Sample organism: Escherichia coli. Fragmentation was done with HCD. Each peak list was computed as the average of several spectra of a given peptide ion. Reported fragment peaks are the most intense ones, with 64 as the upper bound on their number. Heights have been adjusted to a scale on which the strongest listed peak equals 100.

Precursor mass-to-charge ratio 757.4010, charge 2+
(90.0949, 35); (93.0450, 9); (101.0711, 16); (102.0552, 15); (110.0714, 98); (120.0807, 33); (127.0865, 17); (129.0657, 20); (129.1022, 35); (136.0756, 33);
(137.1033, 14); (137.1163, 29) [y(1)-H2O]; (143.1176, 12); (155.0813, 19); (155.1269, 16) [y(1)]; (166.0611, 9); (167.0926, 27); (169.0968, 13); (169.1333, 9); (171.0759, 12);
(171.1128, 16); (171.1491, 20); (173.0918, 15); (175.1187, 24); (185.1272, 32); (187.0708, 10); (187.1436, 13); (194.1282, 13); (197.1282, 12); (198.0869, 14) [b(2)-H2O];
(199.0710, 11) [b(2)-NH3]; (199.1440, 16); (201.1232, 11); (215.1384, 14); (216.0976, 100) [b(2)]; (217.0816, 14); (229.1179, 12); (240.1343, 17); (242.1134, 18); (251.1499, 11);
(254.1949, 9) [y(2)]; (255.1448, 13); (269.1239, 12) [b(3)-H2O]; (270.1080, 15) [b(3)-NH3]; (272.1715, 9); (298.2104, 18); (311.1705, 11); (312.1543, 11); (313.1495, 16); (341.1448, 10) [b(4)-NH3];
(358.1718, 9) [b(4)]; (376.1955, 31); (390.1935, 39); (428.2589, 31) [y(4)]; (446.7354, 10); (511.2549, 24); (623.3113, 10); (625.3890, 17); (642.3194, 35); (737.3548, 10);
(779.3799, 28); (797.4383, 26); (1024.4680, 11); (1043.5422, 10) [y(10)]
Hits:
- TNAALDTANTISSVK[Label:13C(6)15N(2)]	0.90
Modified residues: a heavy SILAC label on K15; Chemical formula: C56[13C]6H108N16[15N]2O25; Matched intensity: 21%; Backbone bonds with an ion: 6 of 14; Protein: Chaperone protein HscA (hscA, P0A6Z1); Residues: 72-86; Organism: Escherichia coli